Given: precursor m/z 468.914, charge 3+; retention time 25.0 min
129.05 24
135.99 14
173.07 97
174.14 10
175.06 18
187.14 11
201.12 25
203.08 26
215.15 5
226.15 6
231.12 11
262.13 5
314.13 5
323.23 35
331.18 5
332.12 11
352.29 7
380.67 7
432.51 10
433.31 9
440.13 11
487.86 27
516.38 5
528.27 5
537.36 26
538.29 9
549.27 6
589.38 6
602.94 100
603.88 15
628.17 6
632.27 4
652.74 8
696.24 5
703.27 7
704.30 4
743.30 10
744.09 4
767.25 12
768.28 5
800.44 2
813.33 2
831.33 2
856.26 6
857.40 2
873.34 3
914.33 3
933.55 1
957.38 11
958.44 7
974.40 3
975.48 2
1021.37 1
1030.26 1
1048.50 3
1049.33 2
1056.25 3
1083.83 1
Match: TVMVTLDEANRR - confident, 99%
Calculated monoisotopic mass: 1403.7191 Da; Share of listed intensity explained: 57%; Bonds covered: 8 of 11
Annotated peaks: 173.07 a2; 175.06 y1; 201.12 b2; 323.23 b6^2; 331.18 y2; 332.12 b3; 487.86 y8^2; 516.38 y4; 537.36 y9^2; 602.94 y10^2; 743.30 y6-17; 873.34 y7; 957.38 y8-17; 958.44 y8-17 M+1; 974.40 y8; 975.48 y8 M+1

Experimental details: Taxon: Xenopus laevis. Conditions of this sample: material: egg extract; extract: biotinylated H3.3 N-terminal tail peptide pull-down, streptavidin beads. Proteins were cut into peptides with trypsin. Recorded with HCD fragmentation (instrument: Orbitrap Fusion). The fragment scans are low resolution (about ±0.5 m/z).